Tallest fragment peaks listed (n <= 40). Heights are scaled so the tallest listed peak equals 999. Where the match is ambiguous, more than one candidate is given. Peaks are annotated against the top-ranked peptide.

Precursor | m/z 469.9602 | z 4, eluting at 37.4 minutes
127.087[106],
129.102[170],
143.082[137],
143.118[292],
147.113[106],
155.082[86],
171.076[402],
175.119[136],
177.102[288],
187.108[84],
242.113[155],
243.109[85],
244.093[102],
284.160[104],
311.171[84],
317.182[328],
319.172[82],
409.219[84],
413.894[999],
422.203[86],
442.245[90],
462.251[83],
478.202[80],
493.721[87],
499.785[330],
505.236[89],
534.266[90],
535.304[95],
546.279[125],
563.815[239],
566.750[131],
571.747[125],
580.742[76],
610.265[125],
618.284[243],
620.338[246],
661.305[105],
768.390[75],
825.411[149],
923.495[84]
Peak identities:
* 147.113 = y1
* 244.093 = b2
* 129.102 = y1-H2O
* 187.108 = y2-NH3
* 566.750 = y10-H2O++
Proposed peptide: (+57.02)-ADPSLWC(+57.02)VSAWNDNGK
Confidence: 0.30
Other contenders: NLREGTC(+57.02)PEAPTDEC(+57.02)K [0.10]
The fragments do not clearly separate these candidates.
Neutral mass: 1875.812 Da

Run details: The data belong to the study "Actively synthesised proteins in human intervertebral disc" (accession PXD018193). The sample was obtained from Homo sapiens. Sample conditions: material: annulus fibrosus; treatment: ex vivo explant culture with heavy arginine and lysine in hypoxia (1% oxygen); time: 7 days; medium: arginine- and lysine-free alpha-MEM with 10% dialysed FBS, Arg6 and Lys4. The proteins underwent trypsin digestion. Instrument: Orbitrap Fusion Lumos (fragmentation by HCD).